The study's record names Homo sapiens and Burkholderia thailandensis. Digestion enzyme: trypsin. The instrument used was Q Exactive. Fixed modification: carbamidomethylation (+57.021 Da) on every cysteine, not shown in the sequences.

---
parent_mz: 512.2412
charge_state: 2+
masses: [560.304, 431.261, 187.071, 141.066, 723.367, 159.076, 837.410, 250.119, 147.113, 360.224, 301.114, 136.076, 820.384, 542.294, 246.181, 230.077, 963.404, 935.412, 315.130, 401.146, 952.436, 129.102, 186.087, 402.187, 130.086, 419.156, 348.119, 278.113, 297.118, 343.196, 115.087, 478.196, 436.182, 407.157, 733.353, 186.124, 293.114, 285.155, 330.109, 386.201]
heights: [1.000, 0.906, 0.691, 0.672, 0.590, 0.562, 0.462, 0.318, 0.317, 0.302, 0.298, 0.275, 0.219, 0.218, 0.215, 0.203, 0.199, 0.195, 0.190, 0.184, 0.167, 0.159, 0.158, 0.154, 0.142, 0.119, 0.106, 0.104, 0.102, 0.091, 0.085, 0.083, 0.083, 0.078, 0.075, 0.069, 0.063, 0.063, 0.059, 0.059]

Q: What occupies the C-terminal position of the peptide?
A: K, lysine.

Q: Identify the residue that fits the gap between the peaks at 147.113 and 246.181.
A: A residue mass of 99.068, that of valine (V), matches the observed gap of 99.068.

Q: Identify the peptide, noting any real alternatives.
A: ADNYEANVK
Chance of being right: 99%

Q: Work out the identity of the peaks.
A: 129.102 [y(1)-H2O], 130.086 [y(1)-NH3], 136.076 [imm Y], 147.113 [y(1)], 159.076 [a(2)], 186.087 [internal AN], 187.071 [b(2)], 230.077 [internal DN], 246.181 [y(2)], 250.119 [internal NY-CO], 278.113 [internal NY], 285.155 [internal ANV], 293.114 [internal YE], 297.118 [internal EAN-H2O], 301.114 [b(3)], 315.130 [internal EAN], 343.196 [y(3)-NH3], 360.224 [y(3)], 407.157 [internal NYE], 431.261 [y(4)], 478.196 [internal NYEA], 542.294 [y(5)-H2O], 560.304 [y(5)], 723.367 [y(6)], 820.384 [y(7)-NH3], 837.410 [y(7)], 935.412 [y(8)-NH3], 952.436 [y(8)]